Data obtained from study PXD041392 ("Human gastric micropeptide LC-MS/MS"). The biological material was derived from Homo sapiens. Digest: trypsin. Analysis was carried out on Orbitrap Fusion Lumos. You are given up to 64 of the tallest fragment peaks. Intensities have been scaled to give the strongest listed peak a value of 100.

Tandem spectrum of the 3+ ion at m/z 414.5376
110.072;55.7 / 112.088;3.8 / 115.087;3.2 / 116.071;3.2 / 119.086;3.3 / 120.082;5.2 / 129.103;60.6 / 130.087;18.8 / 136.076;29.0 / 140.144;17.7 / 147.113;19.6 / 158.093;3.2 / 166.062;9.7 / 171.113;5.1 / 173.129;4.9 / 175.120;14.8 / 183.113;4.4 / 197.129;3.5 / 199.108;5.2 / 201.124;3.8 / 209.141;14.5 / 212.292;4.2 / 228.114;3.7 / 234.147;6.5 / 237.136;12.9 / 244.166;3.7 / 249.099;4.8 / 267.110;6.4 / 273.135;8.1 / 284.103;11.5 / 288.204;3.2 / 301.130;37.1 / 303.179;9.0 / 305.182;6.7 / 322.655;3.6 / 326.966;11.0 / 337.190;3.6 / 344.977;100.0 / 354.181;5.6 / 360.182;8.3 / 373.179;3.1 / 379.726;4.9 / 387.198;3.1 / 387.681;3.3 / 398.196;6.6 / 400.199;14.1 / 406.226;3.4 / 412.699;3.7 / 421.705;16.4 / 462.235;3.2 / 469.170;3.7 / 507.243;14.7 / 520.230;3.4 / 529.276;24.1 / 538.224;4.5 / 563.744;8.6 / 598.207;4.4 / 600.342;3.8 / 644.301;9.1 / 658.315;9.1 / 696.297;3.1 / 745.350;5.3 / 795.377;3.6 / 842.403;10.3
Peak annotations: 110.072: imm. H, 129.103: y1-H2O, 130.087: y1-NH3, 136.076: imm. Y, 147.113: y1, 234.147: y2, 273.135: a2, 301.130: b2, 305.182: y3, 322.655: y6²⁺, 360.182: y10³⁺, 373.179: y7²⁺, 400.199: b3, 412.699: y8-H2O²⁺, 421.705: y8²⁺, 462.235: y9-H2O²⁺, 507.243: y5, 538.224: internal-PTHSD, 644.301: y6, 745.350: y7, 842.403: y8
Plausible peptides:
  YHVPTHSDASK	99%
Mods: none
Formula: C54H80N16O18
Mass error: +5.9 ppm
Explained intensity: 48%
Protein match: PDZ and LIM domain protein 5 (PDLIM5, Q96HC4)
Species: Homo sapiens
Precursor neutral mass: 1240.591 Da
Stretches of unproven order: S7-D8